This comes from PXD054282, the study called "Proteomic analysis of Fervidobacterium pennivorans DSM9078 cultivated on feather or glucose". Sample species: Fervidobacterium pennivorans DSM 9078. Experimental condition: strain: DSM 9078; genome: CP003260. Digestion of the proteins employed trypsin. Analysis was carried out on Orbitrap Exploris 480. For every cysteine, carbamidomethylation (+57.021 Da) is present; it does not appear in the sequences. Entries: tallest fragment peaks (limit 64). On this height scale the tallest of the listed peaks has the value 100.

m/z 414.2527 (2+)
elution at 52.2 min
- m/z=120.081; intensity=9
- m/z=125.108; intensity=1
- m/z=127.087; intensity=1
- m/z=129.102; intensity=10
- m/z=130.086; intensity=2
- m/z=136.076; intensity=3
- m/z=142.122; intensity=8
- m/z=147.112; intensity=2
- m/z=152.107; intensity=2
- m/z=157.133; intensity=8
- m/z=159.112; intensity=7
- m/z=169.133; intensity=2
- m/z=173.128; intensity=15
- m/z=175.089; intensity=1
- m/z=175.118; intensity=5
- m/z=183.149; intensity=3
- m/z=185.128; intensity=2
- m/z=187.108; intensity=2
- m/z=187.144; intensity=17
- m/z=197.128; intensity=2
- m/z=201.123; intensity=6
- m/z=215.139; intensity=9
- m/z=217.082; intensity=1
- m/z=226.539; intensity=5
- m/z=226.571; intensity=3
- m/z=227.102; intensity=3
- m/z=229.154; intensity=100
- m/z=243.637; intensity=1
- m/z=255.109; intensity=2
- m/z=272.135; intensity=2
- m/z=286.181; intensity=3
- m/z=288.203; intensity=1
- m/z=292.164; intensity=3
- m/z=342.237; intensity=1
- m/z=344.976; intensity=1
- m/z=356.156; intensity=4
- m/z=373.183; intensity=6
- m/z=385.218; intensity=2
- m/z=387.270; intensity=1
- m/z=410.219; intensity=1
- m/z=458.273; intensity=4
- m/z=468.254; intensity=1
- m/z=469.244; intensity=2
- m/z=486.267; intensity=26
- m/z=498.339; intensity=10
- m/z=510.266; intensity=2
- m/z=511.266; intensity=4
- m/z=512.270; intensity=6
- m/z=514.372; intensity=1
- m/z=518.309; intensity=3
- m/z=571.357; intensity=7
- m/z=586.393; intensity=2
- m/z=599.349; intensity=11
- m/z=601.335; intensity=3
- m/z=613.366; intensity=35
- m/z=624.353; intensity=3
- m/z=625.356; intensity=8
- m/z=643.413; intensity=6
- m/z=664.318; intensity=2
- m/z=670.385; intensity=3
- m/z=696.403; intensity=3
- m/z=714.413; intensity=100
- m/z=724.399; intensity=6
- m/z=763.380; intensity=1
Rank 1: ITDRIPL, 0.99
Mods: none
Monoisotopic mass: 826.4913 Da
Precursor mass error: -0.5 ppm
Bond coverage: 6 of 6
Measured neutral mass: 826.491 Da
Order not shown by the fragments: none
Peak assignments: 187.144: a2; 197.128: b2-H2O; 215.139: b2; 217.082: internal-TD; 229.154: y2; 243.637: b4^2+; 272.135: internal-DR; 342.237: y3; 373.183: internal-TDR; 385.218: internal-DRI; 458.273: a4; 468.254: b4-H2O; 469.244: b4-NH3; 486.267: b4; 498.339: y4; 571.357: a5; 599.349: b5; 613.366: y5; 696.403: b6; 714.413: y6